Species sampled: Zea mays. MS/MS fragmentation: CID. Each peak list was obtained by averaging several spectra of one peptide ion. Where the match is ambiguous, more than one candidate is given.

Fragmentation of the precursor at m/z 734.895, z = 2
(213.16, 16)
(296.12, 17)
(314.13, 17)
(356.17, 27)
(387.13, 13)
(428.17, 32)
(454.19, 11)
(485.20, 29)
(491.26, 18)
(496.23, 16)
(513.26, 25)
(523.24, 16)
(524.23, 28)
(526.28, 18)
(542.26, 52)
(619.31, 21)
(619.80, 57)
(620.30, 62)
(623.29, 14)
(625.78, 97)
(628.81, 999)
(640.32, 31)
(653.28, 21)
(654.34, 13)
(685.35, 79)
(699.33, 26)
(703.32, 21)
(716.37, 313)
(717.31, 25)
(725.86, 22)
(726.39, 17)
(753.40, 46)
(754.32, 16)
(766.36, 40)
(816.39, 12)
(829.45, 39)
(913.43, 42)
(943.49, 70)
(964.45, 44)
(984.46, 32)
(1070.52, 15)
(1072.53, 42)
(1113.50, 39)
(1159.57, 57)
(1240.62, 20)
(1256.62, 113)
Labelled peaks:
m/z 491.26: y4
m/z 619.31: y5
m/z 716.37: y6
m/z 829.45: y7
m/z 943.49: y8
m/z 1072.53: y9
m/z 1159.57: y10
m/z 1256.62: y11
m/z 628.81: y11++
m/z 685.35: y12++
m/z 213.16: b2
m/z 526.28: b5
m/z 640.32: b6
m/z 753.40: b7
m/z 619.80: y11-H2O++
m/z 620.30: y11-NH3++
m/z 623.29: b6-NH3
m/z 296.12: int. PSE-H2O
m/z 314.13: int. PSE
m/z 428.17: int. PSEN
Putative peptide: VLPSENLPQC(+57.02)ALK, secure
Molecular formula: C64H109N17O20S
Calculated monoisotopic mass: 1467.7756 Da
Backbone bonds with an ion: 9 of 12
Order not shown by the fragments: C10-K13